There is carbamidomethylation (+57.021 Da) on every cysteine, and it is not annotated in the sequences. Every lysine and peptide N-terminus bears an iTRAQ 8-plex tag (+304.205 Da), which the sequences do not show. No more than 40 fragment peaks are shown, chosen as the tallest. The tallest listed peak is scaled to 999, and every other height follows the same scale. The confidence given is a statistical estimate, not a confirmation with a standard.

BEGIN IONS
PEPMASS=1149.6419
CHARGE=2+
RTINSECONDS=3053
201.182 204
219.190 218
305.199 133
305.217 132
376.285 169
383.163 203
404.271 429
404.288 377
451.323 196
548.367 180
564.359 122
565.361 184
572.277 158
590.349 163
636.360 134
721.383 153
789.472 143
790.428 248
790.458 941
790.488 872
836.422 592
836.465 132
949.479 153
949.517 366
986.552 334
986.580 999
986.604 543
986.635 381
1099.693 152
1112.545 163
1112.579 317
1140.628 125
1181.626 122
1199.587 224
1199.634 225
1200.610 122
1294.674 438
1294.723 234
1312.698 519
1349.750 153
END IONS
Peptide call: VWMDLYSIPVPGAGGK (confidence 99%)
Mods: only the fixed ones
Elemental formula: C93[13C]14H168N24[15N]2O27S
Calculated mass: 2297.2703 Da
Precursor error: -0.5 ppm
Cleavages seen: 10 of 15
Protein's organism: Arachis hypogaea
Annotation: [(790.458, "y6"), (836.422, "b4"), (986.604, "y8"), (1312.698, "b8"), (1294.674, "b8-18"), (404.288, "b1"), (949.517, "b5"), (1112.579, "b6"), (1199.587, "b7"), (451.323, "y1"), (565.361, "y3"), (376.285, "a1"), (590.349, "b2"), (1349.750, "y11"), (1099.693, "y9"), (1140.628, "precursor-18^2")]

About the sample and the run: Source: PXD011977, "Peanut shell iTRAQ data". Sample from Arachis hypogaea. Sample details: run type: fraction series; material: shell; extract: high-pH reversed-phase peptide fraction; itraq channels: mixed treatment conditions. Enzyme: trypsin. For these measurements the instrument was TripleTOF 5600.